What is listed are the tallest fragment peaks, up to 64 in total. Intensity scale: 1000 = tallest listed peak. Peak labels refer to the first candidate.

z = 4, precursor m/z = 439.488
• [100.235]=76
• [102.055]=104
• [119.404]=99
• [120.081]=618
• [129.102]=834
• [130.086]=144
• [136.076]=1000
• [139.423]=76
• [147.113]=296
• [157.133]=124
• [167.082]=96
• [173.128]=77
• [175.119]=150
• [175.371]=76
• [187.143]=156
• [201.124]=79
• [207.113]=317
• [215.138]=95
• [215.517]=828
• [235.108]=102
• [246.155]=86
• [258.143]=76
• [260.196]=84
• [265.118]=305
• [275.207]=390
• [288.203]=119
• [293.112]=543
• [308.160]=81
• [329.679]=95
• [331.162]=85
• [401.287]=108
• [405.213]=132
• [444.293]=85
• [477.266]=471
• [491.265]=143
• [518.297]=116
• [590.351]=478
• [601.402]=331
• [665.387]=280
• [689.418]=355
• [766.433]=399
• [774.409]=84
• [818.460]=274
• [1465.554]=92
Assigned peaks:
136.076: immonium Y
129.102: y1-H2O
120.081: immonium F
293.112: int YE
590.351: y5
477.266: y4
275.207: y2
689.418: y6
207.113: int AY-CO
265.118: int YE-CO
147.113: y1
818.460: y7
130.086: y1-NH3
491.265: y8 2+
405.213: b3
518.297: b4
102.055: immonium E
235.108: int AY
331.162: int SDK
774.409: b7
308.160: b5-NH3 2+
201.124: int LS
173.128: int LS-CO
258.143: int KE
Putative peptide: FKEINAAYEVLSDKK
ID confidence: confident, 99%
Modified residues: none
Calculated monoisotopic mass: 1753.9251 Da
Cleavages seen: 9 of 14
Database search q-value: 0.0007
Stretches of unproven order: F1-E3, N5-A7, S12-D13

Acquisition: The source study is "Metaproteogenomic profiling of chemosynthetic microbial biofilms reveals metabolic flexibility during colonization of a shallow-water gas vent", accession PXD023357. Experimental condition: organism: microbial mat metagenome (Epsilon- and Gammaproteobacteria); material: filamentous microbial biofilm; setting: shallow-water marine gas vent, about 3 m depth; extract: total protein, Laemmli buffer and urea, in-gel trypsin digest; method: label-free nanoLC-MS/MS, C18, Q Exactive HF, data-dependent acquisition. Enzyme: trypsin.